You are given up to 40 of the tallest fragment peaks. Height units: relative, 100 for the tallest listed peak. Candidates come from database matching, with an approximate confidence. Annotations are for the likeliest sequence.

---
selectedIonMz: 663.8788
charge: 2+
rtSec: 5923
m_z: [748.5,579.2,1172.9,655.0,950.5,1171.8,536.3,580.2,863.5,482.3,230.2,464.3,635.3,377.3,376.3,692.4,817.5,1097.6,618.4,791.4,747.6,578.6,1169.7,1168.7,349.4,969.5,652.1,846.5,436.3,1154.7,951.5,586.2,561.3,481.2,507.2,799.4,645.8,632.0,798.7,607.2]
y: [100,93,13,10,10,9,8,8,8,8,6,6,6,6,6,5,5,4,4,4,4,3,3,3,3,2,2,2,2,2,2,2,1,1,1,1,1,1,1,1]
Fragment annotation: 376.3 [y1 +K(tmt)], 536.3 [y2 +C(cam)], 635.3 [y3 +V], 748.5 [y4 +L], 863.5 [y5 +N(deam)], 950.5 [y6 +S], 377.3 [b1 +(tmt)-F], 464.3 [b2 +S], 579.2 [b3 +N(deam)], 692.4 [b4 +L], 791.4 [b5 +V], 618.4 [y3-NH3], 561.3 [b3-H2O], 349.4 [a1], 655.0 [prec-H2O 2+], 580.2 [b3 isotope]
Ranking:
#1 (tmt)-FSN(deam)LVC(cam)K(tmt), 0.99
Mods: a TMT 6/10/11-plex tag on the N-terminus, deamidation on N3, carbamidomethylation on C6 and a TMT 6/10/11-plex tag on K7
Formula: C54[13C]8H101N11[15N]2O16S
Monoisotopic mass: 1325.7419 Da
Mass error: +0.9 ppm
Bond coverage: 6 of 6
Protein: 40S ribosomal protein S18 (PAPYR_10026, A0ABQ8U6V7)
Location: 96-102
Organism: Paratrimastix pyriformis

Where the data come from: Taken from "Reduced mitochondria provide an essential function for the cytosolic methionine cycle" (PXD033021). Source organism: Paratrimastix pyriformis. The sample: material: cells; tmt channels: differential centrifugation subcellular fractions (LOPIT). The enzyme used for digestion was trypsin. Recorded with CID fragmentation (instrument: Orbitrap Fusion). Expect fragment mass errors of up to 0.5 m/z.